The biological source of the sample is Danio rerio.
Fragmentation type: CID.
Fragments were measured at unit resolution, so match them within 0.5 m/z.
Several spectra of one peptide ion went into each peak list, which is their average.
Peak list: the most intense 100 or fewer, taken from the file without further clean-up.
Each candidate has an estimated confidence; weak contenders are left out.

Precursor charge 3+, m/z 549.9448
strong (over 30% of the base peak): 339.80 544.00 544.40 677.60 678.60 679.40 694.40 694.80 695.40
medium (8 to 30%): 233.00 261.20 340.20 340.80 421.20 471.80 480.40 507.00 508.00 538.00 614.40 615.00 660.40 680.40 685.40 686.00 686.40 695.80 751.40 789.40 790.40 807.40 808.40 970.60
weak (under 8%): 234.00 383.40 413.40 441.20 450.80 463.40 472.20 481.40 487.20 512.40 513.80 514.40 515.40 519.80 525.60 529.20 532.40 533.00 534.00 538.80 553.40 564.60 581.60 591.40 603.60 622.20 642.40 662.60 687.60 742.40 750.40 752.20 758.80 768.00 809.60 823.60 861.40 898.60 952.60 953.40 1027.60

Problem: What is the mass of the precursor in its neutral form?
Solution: M = (m/z − 1.00728) × 3 = 1646.813 Da.

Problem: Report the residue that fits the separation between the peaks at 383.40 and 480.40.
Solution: Between the peaks lies a gap of 97.00, matching proline (P), for which the residue mass is 97.05.

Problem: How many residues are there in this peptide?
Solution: A total of 14 residues.

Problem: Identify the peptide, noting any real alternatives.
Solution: LFC[Carbamidomethyl]TVEGYPTPHVK, probability 0.99

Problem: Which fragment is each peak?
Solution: 261.20: b2 | 339.80: y6++ | 383.40: y3 | 421.20: b3 or y7++ | 480.40: y4 | 481.40: y4 13C | 514.40: y9++ | 544.00: precursor-H2O+++ | 614.40: y11++ | 660.40: y6-H2O | 678.60: y6 | 679.40: y6 13C | 685.40: y12-H2O++ | 694.40: y12++ | 750.40: b6 | 751.40: b13++ | 768.00: y13++ | 789.40: b7-H2O | 807.40: b7 | 898.60: y8 | 970.60: b8 | 1027.60: y9

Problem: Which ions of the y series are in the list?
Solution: y3, y4, y6, y8, y9, y11, y12 and y13.

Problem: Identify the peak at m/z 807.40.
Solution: Identity of m/z 807.40: b7 - the first 7 residues (LFCTVEG), charge 1+.

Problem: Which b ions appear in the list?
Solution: b2, b6, b7, b8 and b13.